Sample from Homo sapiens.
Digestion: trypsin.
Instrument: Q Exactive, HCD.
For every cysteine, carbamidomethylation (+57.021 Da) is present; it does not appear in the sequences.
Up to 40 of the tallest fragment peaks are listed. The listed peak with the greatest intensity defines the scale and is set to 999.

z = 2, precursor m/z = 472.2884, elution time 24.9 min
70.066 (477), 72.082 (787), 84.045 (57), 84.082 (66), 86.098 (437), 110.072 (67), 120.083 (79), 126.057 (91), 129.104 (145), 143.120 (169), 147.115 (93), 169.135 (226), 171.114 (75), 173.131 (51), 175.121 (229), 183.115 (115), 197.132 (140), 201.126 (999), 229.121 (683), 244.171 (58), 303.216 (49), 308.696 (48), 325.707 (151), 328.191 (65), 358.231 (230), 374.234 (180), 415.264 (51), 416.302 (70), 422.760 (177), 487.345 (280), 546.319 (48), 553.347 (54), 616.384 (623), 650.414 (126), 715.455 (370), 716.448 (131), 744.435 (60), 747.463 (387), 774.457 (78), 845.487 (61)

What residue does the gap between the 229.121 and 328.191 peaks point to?
It works out to 99.070, which fits valine (V) (residue mass 99.068).

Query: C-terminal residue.
R, arginine.

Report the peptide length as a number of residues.
A total of 8 residues.

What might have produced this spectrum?
1) DLVEALKR: 0.99

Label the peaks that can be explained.
imm V (72.082); imm E-H2O (84.045); imm K-NH3 (84.082); imm L/I (86.098); y1+ (175.121); a2+ (201.126); b2+ (229.121); y4++ (244.171); y2+ (303.216); y5++ (308.696); b3+ (328.191); y6++ (358.231); y3+ (416.302); y4+ (487.345); y5+ (616.384); y6+ (715.455)

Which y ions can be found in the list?
y1, y2, y3, y4, y5 and y6.

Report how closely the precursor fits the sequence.
The mass error is +13.1 ppm, as the calculated m/z is 472.2822.